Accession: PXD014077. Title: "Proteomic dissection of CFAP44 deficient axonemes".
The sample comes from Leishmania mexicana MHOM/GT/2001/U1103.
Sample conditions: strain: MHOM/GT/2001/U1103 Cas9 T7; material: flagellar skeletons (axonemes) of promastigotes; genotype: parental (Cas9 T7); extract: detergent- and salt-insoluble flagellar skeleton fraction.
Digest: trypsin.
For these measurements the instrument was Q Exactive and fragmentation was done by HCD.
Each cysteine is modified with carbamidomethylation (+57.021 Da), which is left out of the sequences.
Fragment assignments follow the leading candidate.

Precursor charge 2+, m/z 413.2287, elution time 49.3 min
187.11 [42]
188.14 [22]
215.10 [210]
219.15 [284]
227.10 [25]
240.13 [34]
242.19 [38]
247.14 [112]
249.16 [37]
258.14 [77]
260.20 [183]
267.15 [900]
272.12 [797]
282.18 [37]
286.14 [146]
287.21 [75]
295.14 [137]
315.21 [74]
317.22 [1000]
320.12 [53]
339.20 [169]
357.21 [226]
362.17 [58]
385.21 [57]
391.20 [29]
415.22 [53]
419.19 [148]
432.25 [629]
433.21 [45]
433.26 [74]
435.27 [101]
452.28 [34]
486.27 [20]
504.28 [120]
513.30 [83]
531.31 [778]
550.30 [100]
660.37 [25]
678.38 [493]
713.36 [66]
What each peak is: y(2) at 260.20, y(3) at 317.22, y(4) at 432.25, y(5) at 531.31, y(6) at 678.38, b(2) at 295.14, y(2)-H2O at 242.19, y(4)-NH3 at 415.22, y(5)-H2O at 513.30, y(6)-H2O at 660.37, a(2) at 267.15, int(VD-CO) at 187.11, int(VD) at 215.10, int(FV-CO) at 219.15, int(FV) at 247.14, int(VDG) at 272.12, int(DGL) at 286.14, int(FVD) at 362.17, int(VDGL) at 385.21, int(FVDG) at 419.19
Sequence: FFVDGLK (prob. 99%)
Formula: C41H60N8O10; Monoisotopic mass: 824.4432 Da; Mass error: -0.5 ppm; Protein: Glucose-regulated protein 78 (LMXM_28_1200, E9AZT9); Residues: 270-276; Protein's organism: Leishmania mexicana; Precursor neutral mass: 824.443 Da; Order not fixed by the main ion series: L6-K7